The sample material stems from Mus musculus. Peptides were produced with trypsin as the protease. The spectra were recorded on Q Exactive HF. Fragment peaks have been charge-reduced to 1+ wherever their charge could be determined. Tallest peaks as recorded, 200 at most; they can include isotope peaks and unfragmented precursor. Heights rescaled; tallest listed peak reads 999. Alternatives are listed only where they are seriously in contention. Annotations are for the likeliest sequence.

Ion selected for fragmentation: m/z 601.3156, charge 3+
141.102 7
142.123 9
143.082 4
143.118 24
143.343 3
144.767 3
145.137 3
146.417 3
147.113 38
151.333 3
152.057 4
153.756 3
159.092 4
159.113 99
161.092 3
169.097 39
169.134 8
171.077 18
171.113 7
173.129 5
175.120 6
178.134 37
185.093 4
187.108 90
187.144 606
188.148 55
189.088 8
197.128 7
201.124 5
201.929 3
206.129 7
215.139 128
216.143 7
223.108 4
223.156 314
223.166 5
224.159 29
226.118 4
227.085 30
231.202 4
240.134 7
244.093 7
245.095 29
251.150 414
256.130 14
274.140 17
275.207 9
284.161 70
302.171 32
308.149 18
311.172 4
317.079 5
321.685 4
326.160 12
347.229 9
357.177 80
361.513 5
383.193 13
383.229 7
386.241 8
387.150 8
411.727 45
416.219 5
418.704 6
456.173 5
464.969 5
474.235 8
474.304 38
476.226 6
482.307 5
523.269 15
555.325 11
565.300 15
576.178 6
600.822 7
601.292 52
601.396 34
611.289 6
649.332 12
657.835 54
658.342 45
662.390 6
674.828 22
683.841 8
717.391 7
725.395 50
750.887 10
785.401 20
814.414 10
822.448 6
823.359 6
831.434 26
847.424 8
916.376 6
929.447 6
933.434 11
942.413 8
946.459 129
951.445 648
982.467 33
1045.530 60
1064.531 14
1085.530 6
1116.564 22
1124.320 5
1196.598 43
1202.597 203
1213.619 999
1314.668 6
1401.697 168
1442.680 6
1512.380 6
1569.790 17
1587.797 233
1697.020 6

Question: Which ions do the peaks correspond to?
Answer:
141.102,int(PA-CO)
143.118,int(AV-CO)
147.113,y1
159.113,int(SV-CO)
161.092,int(ST-CO)
169.097,int(PA)
171.077,int(ST-H2O)
171.113,int(AV)
173.129,int(LS-CO)
187.108,int(SV)
187.144,a2
188.148,a2 isotope
189.088,int(ST)
197.128,b2-H2O
201.124,int(LS)
215.139,b2
216.143,b2 isotope
244.093,int(NE)
256.130,int(SVS-H2O)
274.140,int(SVS)
275.207,y2
284.161,b3-H2O
302.171,b3
357.177,int(STPA)
383.193,int(PAVD)
383.229,b4-H2O
386.241,y3-NH3
416.219,y7^2
474.304,y4
523.269,y9^2
657.835,y12^2
658.342,y12^2 isotope
717.391,y6
750.887,y14^2
785.401,y15-H2O^2
814.414,y7-NH3
831.434,y7
946.459,y8
1045.530,y9
1116.564,y10
1196.598,y11-NH3
1213.619,y11
1314.668,y12
1401.697,y13
1569.790,y15-H2O
1587.797,y15

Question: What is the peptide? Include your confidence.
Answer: TLSVSTPAVDNNEAQKK
Estimated probability: 99%

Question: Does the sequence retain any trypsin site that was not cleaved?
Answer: 1, namely after K16.